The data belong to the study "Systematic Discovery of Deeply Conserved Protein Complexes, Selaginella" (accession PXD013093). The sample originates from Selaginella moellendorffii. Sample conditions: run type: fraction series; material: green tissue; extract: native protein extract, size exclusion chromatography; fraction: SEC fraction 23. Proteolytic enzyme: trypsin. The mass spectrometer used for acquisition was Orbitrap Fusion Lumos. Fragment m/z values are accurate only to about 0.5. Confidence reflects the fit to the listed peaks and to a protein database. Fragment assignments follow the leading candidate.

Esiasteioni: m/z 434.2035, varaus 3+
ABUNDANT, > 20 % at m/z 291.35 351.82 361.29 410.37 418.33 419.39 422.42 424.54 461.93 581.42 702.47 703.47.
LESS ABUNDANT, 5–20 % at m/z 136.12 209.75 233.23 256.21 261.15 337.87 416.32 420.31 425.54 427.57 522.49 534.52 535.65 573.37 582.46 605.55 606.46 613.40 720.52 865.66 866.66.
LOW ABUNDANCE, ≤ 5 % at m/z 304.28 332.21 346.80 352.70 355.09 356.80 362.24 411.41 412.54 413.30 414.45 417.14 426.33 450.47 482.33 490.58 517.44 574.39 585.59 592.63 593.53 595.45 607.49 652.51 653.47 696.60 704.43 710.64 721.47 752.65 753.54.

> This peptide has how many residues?
10 residues.

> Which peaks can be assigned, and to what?
ion	m/z
y4+	418.33
y5+	581.42
b5-H2O++	351.82
y5++	291.35
b7-H2O++	461.93
y3+	361.29
y5+ isotope	582.46
b4-H2O+	573.37
y4++	209.75
imm(Y)	136.12
y8++	522.49
b5+	720.52
a3+	416.32
y3+ isotope	362.24
y2+	304.28

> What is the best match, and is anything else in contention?
EKWFEYGGER (0.99)

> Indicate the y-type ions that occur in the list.
y2, y3, y4, y5 and y8.

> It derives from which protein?
Phosphoadenosine phosphosulphate reductase domain-containing protein (SELMODRAFT_270214, D8QN92), residues 278 to 287; number of other genes with the same peptide: 1.